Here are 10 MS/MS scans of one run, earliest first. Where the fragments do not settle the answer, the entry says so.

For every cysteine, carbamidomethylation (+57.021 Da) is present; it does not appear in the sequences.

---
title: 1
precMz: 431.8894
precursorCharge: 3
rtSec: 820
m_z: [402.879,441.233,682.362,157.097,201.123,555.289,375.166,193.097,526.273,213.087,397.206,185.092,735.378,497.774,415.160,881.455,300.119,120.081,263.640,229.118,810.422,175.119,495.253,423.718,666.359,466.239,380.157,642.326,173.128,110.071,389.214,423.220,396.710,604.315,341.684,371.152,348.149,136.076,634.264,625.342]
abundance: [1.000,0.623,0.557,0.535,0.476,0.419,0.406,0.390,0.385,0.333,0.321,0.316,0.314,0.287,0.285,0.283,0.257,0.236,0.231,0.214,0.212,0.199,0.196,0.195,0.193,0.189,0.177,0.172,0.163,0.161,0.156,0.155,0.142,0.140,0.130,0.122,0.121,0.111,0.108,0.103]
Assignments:
- y1 +R, 175.119
- y3 +VD, 389.214
- y4 +H, 526.273
- y4++, 263.640
- y5 +V, 625.342
- y6 +G, 682.362
- y6++, 341.684
- y7 +Q, 810.422
- y8 +A, 881.455
- y8++, 441.233
- y9++ +I, 497.774
- y10++ +D, 555.289
- y11+++ +P, 402.879
- b2 +SP, 185.092
- b3 +D, 300.119
- y7-H2O++, 396.710
- y7-NH3++, 397.206
- a2, 157.097
- internal DI-CO, 201.123
- internal PD, 213.087
- internal DI, 229.118
- imm H, 110.071
Putative peptide: SPDIAQGVHVDR, 99%

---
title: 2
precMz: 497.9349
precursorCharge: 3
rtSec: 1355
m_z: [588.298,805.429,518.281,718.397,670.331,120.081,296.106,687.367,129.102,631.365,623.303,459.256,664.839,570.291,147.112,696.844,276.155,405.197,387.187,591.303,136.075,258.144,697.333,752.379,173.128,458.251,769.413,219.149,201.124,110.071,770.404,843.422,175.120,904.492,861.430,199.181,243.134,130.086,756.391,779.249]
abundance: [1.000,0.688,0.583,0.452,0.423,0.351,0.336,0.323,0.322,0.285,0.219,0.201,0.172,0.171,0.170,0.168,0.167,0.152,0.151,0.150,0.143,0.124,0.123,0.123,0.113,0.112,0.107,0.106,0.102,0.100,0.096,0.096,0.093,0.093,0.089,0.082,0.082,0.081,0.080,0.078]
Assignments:
- y1 +K, 147.112
- y2 +E, 276.155
- y3 +E, 405.197
- y4 +L, 518.281
- y5 +I, 631.365
- y6 +S, 718.397
- y7 +S, 805.429
- y8 +V, 904.492
- b5, 459.256
- b6 +E, 588.298
- b7 +V, 687.367
- b9 +SS, 861.430
- y1-H2O, 129.102
- y1-NH3, 130.086
- y2-H2O, 258.144
- y3-H2O, 387.187
- b6-H2O, 570.291
- b8-H2O, 756.391
- b9-H2O, 843.422
- internal SI-CO, 173.128
- internal SI, 201.124
- internal LE, 243.134
Putative peptide: KTGTAEVSSILEEK, 99%

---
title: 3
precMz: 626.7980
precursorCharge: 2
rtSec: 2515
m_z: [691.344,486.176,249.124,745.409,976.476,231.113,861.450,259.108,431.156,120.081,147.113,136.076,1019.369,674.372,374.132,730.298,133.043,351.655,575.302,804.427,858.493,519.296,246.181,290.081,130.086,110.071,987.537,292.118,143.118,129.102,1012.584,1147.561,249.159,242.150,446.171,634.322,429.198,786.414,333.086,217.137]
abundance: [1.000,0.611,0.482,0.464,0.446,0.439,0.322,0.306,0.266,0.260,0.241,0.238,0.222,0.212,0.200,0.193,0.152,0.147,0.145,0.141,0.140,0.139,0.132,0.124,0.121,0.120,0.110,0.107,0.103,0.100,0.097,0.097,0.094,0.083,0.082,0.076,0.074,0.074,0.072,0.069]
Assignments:
- y1 +K, 147.113
- y2 +V, 246.181
- y4 +CL, 519.296
- y5 +D, 634.322
- y6 +G, 691.344
- y7 +L, 804.427
- y8 +G, 861.450
- y9 +N(+0.98), 976.476
- y1-H2O, 129.102
- y1-NH3, 130.086
- y7-H2O, 786.414
- b2-H2O, 259.108
- b3-H2O, 374.132
- b4-H2O, 431.156
- a2, 249.124
- internal GDC, 333.086
- internal LGDC, 446.171
- imm F, 120.081
- imm C(cam), 133.043
Putative peptide: EFN(+0.98)GLGDCLVK, 99%

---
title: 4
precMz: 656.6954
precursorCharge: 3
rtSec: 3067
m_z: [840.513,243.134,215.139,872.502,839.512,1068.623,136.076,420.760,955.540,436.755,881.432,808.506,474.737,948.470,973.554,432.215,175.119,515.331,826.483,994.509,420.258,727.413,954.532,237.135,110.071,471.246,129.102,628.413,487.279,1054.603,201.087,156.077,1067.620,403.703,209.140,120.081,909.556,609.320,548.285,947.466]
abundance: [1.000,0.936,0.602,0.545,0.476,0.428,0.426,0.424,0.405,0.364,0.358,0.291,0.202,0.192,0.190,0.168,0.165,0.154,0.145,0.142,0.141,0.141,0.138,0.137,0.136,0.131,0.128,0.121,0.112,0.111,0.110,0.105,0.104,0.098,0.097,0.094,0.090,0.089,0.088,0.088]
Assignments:
- y1 +R, 175.119
- y4 +QLV, 515.331
- y5 +L, 628.413
- y7 +PM(+15.99), 872.502
- y7++, 436.755
- y8 +T, 973.554
- y8++, 487.279
- b2 +HV, 237.135
- b6, 609.320
- b10, 881.432
- b11 +I, 994.509
- b12++ +T, 548.285
- y7-CH4SO, 808.506
- y8-CH4SO, 909.556
- y8-H2O, 955.540
- y9-H2O, 1068.623
- b9-H2O++, 403.703
- b10-H2O++, 432.215
- a2, 209.140
- imm H, 110.071
Putative peptide: HVGMIAGGTGITPM(+15.99)LQLVR with an M+1 precursor, 85%; or anything else, 15%

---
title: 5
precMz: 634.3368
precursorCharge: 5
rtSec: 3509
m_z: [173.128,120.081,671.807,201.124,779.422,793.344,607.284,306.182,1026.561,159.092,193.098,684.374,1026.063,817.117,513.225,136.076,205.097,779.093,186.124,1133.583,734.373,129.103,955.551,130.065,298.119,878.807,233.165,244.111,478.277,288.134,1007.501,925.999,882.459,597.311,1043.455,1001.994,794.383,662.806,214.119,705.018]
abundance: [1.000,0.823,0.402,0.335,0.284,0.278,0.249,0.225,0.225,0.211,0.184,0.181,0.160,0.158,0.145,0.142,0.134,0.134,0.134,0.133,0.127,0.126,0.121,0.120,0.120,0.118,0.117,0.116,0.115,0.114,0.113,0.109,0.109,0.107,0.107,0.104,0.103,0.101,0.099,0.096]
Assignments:
- y5, 597.311
- y11, 1133.583
- y17++, 925.999
- y19++ +SI, 1026.063
- y19+++, 684.374
- y22+++ +ANV, 779.093
- y25+++ +DAL, 878.807
- b2 +SI, 201.124
- a2, 173.128
- imm F, 120.081
- y22+++ isotope, 779.422
- y19++ isotope, 1026.561
Putative peptide: SIFGEDALANVSIEKPIHLGPDAPVN(+0.98)GHIR, 50%; or anything else, 50%

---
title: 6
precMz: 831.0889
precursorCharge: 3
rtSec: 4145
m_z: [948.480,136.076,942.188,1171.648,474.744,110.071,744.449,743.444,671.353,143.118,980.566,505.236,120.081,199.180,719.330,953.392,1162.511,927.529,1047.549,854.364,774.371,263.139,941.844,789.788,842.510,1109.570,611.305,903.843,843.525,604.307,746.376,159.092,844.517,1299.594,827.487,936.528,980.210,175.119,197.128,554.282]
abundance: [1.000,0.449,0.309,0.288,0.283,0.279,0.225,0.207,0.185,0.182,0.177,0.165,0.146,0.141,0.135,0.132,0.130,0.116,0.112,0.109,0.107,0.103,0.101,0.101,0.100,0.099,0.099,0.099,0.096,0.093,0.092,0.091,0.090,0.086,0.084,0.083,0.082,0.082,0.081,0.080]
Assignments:
- y8, 948.480
- y8++, 474.744
- y9 +V, 1047.549
- b6, 671.353
- b9 +PVI, 980.566
- b5-H2O, 554.282
- internal PVIEN(+0.98)G, 611.305
- imm Y, 136.076
Putative peptide: AINCLVPVIEN(+0.98)GYVPGNIQEYK, 60%; or anything else, 40%

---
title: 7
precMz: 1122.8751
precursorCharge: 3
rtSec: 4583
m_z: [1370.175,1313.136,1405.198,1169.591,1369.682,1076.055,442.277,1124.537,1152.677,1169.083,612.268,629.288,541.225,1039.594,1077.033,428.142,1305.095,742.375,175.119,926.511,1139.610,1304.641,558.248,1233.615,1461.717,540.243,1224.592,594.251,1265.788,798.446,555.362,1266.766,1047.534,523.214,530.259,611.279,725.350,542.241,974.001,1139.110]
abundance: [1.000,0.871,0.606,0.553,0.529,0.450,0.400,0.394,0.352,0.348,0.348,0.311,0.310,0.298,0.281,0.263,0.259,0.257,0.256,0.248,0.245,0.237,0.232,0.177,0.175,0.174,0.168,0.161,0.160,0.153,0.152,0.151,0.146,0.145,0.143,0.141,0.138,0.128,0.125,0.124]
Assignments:
- y1 +R, 175.119
- y4 +PAV, 442.277
- y5 +L, 555.362
- y7 +NE, 798.446
- y8 +Q, 926.511
- y9 +L, 1039.594
- y10 +L, 1152.677
- y17++, 974.001
- y18++ +F, 1047.534
- y19++ +G, 1076.055
- y20++ +W, 1169.083
- y22++ +CQ, 1313.136
- y23++ +I, 1369.682
- y24++ +A, 1405.198
- y25++ +L, 1461.717
- b6, 558.248
- b7 +A, 629.288
- b8 +I, 742.375
- y21-NH3++, 1224.592
- b5-NH3, 428.142
- b6-H2O, 540.243
- b6-NH3, 541.225
- b7-H2O, 611.279
- b7-NH3, 612.268
- b8-NH3, 725.350
- a6, 530.259
- y20++ isotope, 1169.591
- y23++ isotope, 1370.175
Putative peptide: SN(+0.98)GANLAICQWGFDDEANHLLLQNELPAVR, 95%

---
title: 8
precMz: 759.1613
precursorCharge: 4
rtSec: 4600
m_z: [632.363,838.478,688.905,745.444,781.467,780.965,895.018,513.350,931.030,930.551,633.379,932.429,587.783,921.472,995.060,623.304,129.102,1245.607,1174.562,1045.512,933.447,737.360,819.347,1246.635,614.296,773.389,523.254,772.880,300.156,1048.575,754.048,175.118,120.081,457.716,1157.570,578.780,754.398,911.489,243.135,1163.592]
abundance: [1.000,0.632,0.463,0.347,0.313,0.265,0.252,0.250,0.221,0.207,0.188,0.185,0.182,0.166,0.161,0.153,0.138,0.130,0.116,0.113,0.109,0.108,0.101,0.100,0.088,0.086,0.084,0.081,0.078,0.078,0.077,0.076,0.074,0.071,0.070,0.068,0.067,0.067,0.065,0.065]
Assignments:
- y1 +R, 175.118
- y4 +KPL, 513.350
- y11++, 632.363
- y12++ +L, 688.905
- y13++ +I, 745.444
- y14++ +A, 780.965
- y15++ +D, 838.478
- y16++ +L, 895.018
- y17++ +A, 930.551
- y18++ +E, 995.060
- b9, 819.347
- b10 +L, 932.429
- b11 +L, 1045.512
- b11++, 523.254
- b12 +E, 1174.562
- b12++, 587.783
- b13 +A, 1245.607
- b13++, 623.304
- b15++ +LD, 737.360
- b16++ +A, 772.880
- b10-H2O++, 457.716
- b12-H2O++, 578.780
- b13-H2O++, 614.296
- internal LE, 243.135
- internal ALD, 300.156
- y14++ isotope, 781.467
Putative peptide: KDGN(+0.98)GSGTTLLEALDAILPPSRPTDKPLR, 80%; or anything else, 20%

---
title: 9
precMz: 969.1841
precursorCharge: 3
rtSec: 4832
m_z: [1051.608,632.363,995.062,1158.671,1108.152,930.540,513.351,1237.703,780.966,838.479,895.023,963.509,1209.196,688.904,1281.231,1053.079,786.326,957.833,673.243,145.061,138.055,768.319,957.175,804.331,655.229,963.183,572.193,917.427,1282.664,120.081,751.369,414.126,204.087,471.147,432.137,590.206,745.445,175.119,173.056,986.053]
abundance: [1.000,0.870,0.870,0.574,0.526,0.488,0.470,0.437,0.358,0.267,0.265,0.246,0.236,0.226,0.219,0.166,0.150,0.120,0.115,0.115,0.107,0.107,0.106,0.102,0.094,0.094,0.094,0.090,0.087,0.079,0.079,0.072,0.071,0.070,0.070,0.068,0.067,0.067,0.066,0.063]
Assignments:
- y1 +R, 175.119
- y4 +KPL, 513.351
- y11++, 632.363
- y12++ +L, 688.904
- y13++ +I, 745.445
- y14++ +A, 780.966
- y15++ +D, 838.479
- y16++ +L, 895.023
- y17++ +A, 930.540
- y18++ +E, 995.062
- y19++ +L, 1051.608
- y20++ +L, 1108.152
- y21++ +T, 1158.671
- y22++ +T, 1209.196
- y23++ +G, 1237.703
- y24++ +S, 1281.231
- b2 +DG, 173.056
- b5 +N(+0.98)GS, 432.137
- b7 +GT, 590.206
- b9 +TL, 804.331
- b10 +L, 917.427
- y18-H2O++, 986.053
- b5-H2O, 414.126
- b6-H2O, 471.147
- b7-H2O, 572.193
- b8-H2O, 673.243
- b9-H2O, 786.326
- a2, 145.061
- precursor-H2O+++, 963.183
- precursor-NH3+++, 963.509
Putative peptide: DGN(+0.98)GSGTTLLEALDAILPPSRPTDKPLR, 95%

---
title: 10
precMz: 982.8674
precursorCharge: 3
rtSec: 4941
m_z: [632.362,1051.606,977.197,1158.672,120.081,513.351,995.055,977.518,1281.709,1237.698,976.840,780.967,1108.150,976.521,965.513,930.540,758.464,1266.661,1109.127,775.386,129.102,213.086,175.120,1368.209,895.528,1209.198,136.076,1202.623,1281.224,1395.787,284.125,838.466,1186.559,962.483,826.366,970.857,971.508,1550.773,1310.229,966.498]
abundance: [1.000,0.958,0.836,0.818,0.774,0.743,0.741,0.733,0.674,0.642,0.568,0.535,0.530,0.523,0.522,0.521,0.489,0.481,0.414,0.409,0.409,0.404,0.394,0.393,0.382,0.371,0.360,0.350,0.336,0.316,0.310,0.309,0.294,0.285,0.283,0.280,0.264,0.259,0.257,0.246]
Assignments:
- y1 +R, 175.120
- y4 +KPL, 513.351
- y11++, 632.362
- y14++ +AIL, 780.967
- y15++ +D, 838.466
- y17++ +AL, 930.540
- y18++ +E, 995.055
- y19++ +L, 1051.606
- y20++ +L, 1108.150
- y21++ +T, 1158.672
- y22++ +T, 1209.198
- y23++ +G, 1237.698
- b9-H2O, 826.366
- precursor-H2O+++, 976.521
- precursor-NH3+++, 976.840
Putative peptide: DGNANGTTLLEALDAILPPSRPTDKPLR with an M+1 precursor, 90%

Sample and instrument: Source species: Scophthalmus maximus. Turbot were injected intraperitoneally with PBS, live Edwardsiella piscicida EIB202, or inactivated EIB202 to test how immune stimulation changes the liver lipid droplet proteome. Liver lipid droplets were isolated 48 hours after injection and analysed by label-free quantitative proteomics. Conditions of this sample: material: liver lipid droplets; time: 48 hours post-injection; treatment: PBS injection (control). The enzyme used for digestion was trypsin. How were the spectra acquired? On Q Exactive HF, using HCD.